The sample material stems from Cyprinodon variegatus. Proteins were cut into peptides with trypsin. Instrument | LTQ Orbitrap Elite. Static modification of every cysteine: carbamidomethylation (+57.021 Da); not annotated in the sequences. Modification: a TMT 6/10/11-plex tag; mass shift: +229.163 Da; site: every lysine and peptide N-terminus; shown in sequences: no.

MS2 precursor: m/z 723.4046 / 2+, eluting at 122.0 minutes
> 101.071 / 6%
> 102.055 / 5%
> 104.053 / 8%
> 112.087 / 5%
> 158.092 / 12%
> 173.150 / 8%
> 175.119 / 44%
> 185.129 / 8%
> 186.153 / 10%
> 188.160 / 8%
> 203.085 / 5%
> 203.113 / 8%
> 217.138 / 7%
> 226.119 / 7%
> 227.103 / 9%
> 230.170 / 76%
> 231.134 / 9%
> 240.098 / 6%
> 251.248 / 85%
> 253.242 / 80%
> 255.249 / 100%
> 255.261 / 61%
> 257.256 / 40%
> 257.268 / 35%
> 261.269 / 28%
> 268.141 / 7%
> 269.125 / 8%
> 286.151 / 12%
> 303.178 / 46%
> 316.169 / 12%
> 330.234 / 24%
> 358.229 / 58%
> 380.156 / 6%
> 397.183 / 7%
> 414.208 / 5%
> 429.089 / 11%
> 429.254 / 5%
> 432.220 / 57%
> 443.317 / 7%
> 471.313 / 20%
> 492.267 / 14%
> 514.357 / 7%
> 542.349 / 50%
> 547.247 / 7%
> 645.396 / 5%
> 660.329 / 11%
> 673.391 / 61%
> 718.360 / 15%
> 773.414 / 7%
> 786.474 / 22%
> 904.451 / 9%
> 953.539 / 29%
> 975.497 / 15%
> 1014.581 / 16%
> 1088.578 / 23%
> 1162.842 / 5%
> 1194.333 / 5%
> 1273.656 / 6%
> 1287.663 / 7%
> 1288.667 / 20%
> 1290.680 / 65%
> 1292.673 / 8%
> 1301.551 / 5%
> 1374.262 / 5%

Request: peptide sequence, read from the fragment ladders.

Precursor: m/z 723.4046; charge: 2+; neutral mass: 1444.795 Da.

The y series is read from the C-terminus and starts from water plus a proton (19.018):
y1 175.119: +156.101 = R
y2 303.178: +128.059 = Q
y3 432.220: +129.042 = E
y4 547.247: +115.027 = D
y5 660.329: +113.082 = L/I
y6 773.414: +113.085 = L/I
y7 904.451: +131.037 = M
y8 975.497: +71.046 = A
y9 1088.578: +113.081 = L/I
Final y -> MH+: 357.22 = Q with the terminal +229.16

b fragments, read from the N-terminus, starting with one proton (1.007):
b1 358.229: +357.222 = Q with the terminal +229.16
b2 471.313: +113.084 = L/I
b3 542.349: +71.036 = A
b4 673.391: +131.042 = M
b5 786.474: +113.083 = L/I
b7 1014.581: +228.107 = a gap (could be D + L/I, or E + V, or M + P, in either order)
Subtracting water and the last b ion from MH+: 413.21 = an open gap

Peptide matched to the spectrum: QLAMILDEQR, computed mass 1444.791 Da. These steps cannot tell L from I.

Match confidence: 0.99
Ion assignments: 230.170 = cleaved tag | 673.391 = b4+ | 358.229 = b1+ | 432.220 = y3+ | 542.349 = b3+ | 303.178 = y2+ | 175.119 = y1+ | 330.234 = a1+ | 1088.578 = y9+ | 786.474 = b5+ | 471.313 = b2+ | 1014.581 = b7+ | 975.497 = y8+ | 286.151 = y2-NH3+ | 158.092 = y1-NH3+ | 316.169 = int. LAM | 660.329 = y5+ | 904.451 = y7+ | 104.053 = imm(M) | 514.357 = a3+ | 443.317 = a2+ | 773.414 = y6+ | 547.247 = y4+ | 101.071 = imm(Q) | 112.087 = imm(R-NH3) | 645.396 = a4+ | 414.208 = y3-H2O+ | 102.055 = imm(E) | 429.254 = int. LAMI